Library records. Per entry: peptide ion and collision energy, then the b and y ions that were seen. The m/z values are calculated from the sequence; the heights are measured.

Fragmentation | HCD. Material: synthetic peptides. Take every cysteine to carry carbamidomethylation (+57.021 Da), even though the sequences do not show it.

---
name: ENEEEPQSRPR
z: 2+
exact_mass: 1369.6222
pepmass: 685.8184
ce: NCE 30
mzs: [175.119, 244.093, 272.172, 370.712, 373.135, 435.233, 499.754, 621.297, 631.221, 740.416, 1099.465]
intensities: [10, 9, 34, 80, 9, 63, 54, 100, 10, 49, 13]
assignment: ["y1", "b2", "y2", "y6(2+)", "b3", "y7(2+)", "y8(2+)", "y10(2+)", "b5", "y6", "b9"]

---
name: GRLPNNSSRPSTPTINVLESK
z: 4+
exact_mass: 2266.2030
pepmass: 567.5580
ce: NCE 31
mzs: [147.113, 234.145, 238.639, 269.658, 288.174, 326.680, 327.214, 363.187, 370.196, 401.737, 423.222, 476.271, 489.255, 491.762, 500.787, 538.310, 540.289, 564.964, 575.340, 583.805, 597.987, 634.329, 652.353, 682.855, 689.383, 733.379, 764.920, 789.921, 802.467, 808.436, 826.417, 846.942, 865.458, 896.477, 903.515, 922.479, 1000.567]
intensities: [6, 28, 1, 1, 1, 3, 9, 14, 3, 1, 1, 48, 2, 6, 9, 7, 1, 1, 22, 9, 2, 100, 4, 2, 67, 100, 6, 17, 19, 5, 1, 28, 3, 3, 8, 1, 3]
assignment: ["y1", "y2", "y4(2+)", "b5(2+)", "y5(2+)", "b6(2+)", "b3", "y3", "b7(2+)", "y7(2+)", "b12(3+)", "y4", "b14(3+)", "b9(2+)", "y9(2+)", "b5", "b10(2+)", "b16(3+)", "y5", "b11(2+)", "b17(3+)", "b12(2+)", "b6", "b13(2+)", "y6", "b14(2+)", "y14(2+)", "b15(2+)", "y7", "y15(2+)", "b8", "b16(2+)", "y16(2+)", "b17(2+)", "y8", "y17(2+)", "y9"]

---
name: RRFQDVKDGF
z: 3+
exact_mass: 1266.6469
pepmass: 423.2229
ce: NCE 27
mzs: [157.108, 166.086, 223.108, 230.643, 294.672, 313.210, 338.135, 352.185, 401.720, 460.278, 465.767, 523.281, 551.791, 565.298, 680.325, 703.363, 802.432, 808.384]
intensities: [4, 69, 34, 2, 3, 1, 3, 100, 15, 6, 69, 85, 59, 14, 5, 3, 1, 1]
assignment: ["b2(2+)", "y1", "y2", "b3(2+)", "b4(2+)", "b2", "y3", "b5(2+)", "b6(2+)", "b3", "b7(2+)", "b8(2+)", "b9(2+)", "y5", "y6", "b5", "b6", "y7"]

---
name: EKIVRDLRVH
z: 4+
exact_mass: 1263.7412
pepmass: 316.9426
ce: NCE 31
mzs: [156.077, 206.127, 255.145, 262.669, 265.824, 298.847, 313.703, 320.182, 336.542, 337.542, 370.565, 379.240, 398.233, 411.246, 447.767, 504.309, 524.330, 639.357]
intensities: [29, 1, 6, 100, 1, 8, 1, 1, 10, 1, 1, 10, 3, 12, 20, 10, 4, 2]
assignment: ["y1", "y3(2+)", "y2", "y4(2+)", "y6(3+)", "y7(3+)", "b5(2+)", "y5(2+)", "y8(3+)", "b8(3+)", "b9(3+)", "y9(3+)", "y6(2+)", "y3", "y7(2+)", "y8(2+)", "y4", "y5"]

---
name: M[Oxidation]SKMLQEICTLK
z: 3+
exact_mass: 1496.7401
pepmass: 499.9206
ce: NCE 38
mzs: [147.113, 235.075, 260.197, 317.683, 361.245, 363.170, 494.210, 521.275, 607.294, 634.359, 735.353, 763.402, 864.395, 891.460, 1004.544, 1135.585]
intensities: [59, 11, 38, 3, 40, 13, 33, 100, 14, 52, 5, 41, 4, 10, 10, 3]
assignment: ["y1", "b2", "y2", "y5(2+)", "y3", "b3", "b4", "y4", "b5", "y5", "b6", "y6", "b7", "y7", "y8", "y9"]